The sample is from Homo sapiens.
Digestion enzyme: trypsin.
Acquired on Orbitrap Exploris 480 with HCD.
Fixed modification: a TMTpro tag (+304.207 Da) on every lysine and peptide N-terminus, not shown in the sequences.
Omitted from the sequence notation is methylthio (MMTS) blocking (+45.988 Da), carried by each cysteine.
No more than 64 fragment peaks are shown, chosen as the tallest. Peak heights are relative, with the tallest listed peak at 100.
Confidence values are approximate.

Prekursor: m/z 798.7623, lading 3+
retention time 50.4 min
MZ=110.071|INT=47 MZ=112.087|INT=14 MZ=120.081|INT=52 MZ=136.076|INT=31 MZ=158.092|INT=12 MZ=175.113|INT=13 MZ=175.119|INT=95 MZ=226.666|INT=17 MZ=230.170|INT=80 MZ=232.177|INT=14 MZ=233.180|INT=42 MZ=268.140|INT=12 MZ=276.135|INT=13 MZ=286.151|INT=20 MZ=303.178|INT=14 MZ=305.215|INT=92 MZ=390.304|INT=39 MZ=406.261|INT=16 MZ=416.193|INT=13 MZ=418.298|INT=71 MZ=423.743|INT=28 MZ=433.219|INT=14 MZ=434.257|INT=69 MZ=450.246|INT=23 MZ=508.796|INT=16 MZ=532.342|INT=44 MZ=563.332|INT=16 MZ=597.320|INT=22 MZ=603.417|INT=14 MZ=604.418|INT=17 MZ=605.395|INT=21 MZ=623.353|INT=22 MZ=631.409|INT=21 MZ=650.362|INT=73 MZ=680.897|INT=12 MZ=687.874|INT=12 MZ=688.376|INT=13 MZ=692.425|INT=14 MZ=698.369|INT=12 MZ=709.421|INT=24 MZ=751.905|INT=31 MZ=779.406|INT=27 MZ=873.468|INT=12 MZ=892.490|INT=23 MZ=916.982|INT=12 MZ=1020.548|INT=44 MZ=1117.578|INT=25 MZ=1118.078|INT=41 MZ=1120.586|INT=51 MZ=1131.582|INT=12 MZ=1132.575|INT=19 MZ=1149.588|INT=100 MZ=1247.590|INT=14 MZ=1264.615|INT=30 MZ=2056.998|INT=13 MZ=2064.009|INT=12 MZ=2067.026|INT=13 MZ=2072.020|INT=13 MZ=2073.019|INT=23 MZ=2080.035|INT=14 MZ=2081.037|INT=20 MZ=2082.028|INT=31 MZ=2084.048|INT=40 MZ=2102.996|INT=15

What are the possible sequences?
EYTKDEQLESLFQR (very high)

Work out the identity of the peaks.
175.119 -> y1, 303.178 -> y2, 450.246 -> y3, 563.332 -> y4, 650.362 -> y5, 779.406 -> y6, 892.490 -> y7, 1020.548 -> y8, 1149.588 -> y9, 1264.615 -> y10, 434.257 -> b1, 597.320 -> b2, 698.369 -> b3, 623.353 -> b5^2, 687.874 -> b6^2, 751.905 -> b7^2, 158.092 -> y1-NH3, 286.151 -> y2-NH3, 433.219 -> y3-NH3, 1131.582 -> y9-H2O, 1247.590 -> y10-NH3, 406.261 -> a1, 276.135 -> int(FQ), 112.087 -> immonium R-NH3, 120.081 -> immonium F, 136.076 -> immonium Y, 305.215 -> cleaved tag, 688.376 -> b6^2 isotope

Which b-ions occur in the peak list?
b1, b2, b3, b5, b6 and b7.